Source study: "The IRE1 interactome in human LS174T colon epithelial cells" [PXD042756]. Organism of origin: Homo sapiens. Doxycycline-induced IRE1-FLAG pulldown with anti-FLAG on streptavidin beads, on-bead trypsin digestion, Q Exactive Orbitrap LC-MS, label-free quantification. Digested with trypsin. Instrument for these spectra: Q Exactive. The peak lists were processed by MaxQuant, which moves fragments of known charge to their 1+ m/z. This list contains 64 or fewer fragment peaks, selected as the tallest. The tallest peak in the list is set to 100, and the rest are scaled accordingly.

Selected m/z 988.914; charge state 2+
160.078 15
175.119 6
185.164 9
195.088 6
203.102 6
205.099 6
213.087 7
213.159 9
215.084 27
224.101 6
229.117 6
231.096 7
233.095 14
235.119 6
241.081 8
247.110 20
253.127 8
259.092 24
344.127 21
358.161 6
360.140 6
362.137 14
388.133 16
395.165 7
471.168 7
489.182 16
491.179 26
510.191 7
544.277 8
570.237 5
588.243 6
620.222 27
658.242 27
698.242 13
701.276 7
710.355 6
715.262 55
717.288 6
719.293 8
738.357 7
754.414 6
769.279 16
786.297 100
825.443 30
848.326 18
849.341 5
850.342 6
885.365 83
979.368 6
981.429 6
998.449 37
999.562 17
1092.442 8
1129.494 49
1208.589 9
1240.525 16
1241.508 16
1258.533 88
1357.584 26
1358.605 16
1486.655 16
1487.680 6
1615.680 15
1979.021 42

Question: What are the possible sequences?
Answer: MTEEEVEMLVAGHEDSNG - very high, 99%

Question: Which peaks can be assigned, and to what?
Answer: 658.242: y6 | 715.262: y7 | 786.297: y8 | 885.365: y9 | 998.449: y10 | 1129.494: y11 | 1258.533: y12 | 1357.584: y13 | 1486.655: y14 | 1615.680: y15 | 233.095: b2 | 362.137: b3 | 491.179: b4 | 620.222: b5 | 719.293: b6 | 848.326: b7 | 979.368: b8 | 1092.442: b9 | 698.242: y7-NH3 | 769.279: y8-NH3 | 981.429: y10-NH3 | 1240.525: y12-H2O | 1241.508: y12-NH3 | 215.084: b2-H2O | 344.127: b3-H2O | 701.276: b6-H2O | 205.099: a2 | 185.164: int. LV-CO | 195.088: int. GH | 203.102: int. TE-CO | 213.087: int. TE-H2O | 213.159: int. LV | 229.117: int. EV | 231.096: int. TE | 241.081: int. EE-H2O | 259.092: int. EE | 358.161: int. EEV | 360.140: int. TEE | 388.133: int. EEE | 395.165: int. AGHE | 489.182: int. TEEE